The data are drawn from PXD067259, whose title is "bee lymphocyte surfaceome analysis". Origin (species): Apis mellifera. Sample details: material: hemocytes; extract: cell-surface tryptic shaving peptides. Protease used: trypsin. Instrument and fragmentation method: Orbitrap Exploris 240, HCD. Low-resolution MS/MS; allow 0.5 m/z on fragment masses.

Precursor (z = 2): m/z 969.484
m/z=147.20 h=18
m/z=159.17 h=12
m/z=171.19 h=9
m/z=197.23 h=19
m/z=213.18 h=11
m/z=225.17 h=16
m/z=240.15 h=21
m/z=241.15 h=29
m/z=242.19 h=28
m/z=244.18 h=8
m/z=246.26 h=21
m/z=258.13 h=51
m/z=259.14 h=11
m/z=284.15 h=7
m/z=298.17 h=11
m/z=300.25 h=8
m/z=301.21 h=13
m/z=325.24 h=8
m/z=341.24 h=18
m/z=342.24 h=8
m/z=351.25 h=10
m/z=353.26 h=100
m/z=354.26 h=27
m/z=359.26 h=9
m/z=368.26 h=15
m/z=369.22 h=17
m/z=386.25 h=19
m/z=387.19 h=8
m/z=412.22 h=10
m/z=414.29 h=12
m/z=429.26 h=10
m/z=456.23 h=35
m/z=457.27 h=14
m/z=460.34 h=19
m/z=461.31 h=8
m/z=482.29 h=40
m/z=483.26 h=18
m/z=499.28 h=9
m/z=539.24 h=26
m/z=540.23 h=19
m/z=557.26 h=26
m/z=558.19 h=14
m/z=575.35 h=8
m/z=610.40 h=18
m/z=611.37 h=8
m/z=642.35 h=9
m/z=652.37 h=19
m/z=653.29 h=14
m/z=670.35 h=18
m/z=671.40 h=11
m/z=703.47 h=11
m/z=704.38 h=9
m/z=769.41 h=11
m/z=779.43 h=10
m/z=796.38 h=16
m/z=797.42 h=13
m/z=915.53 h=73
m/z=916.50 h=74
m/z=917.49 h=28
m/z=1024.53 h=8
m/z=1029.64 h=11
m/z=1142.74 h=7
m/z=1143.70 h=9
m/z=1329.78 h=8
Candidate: (-17.03)-QIQEQWNIPDQDTIVK
Confidence: firm, 99%
Calculated monoisotopic mass: 1936.9531 Da | Explained intensity: 39% | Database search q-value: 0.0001 | Precursor neutral mass: 1936.953 Da | Order not shown by the fragments: Q1-I2, N7-I8, P9-D10
Fragment ions: 147.20 y(1), 159.17 imm(W), 197.23 a(2), 225.17 b(2), 246.26 y(2), 325.24 a(3), 341.24 y(3)-H2O, 353.26 b(3), 354.26 b(3) 13C, 359.26 y(3), 460.34 y(4), 482.29 b(4), 575.35 y(5), 610.40 b(5), 611.37 b(5) 13C, 703.47 y(6), 779.43 b(6)-NH3, 796.38 b(6), 915.53 y(8), 1142.74 y(10)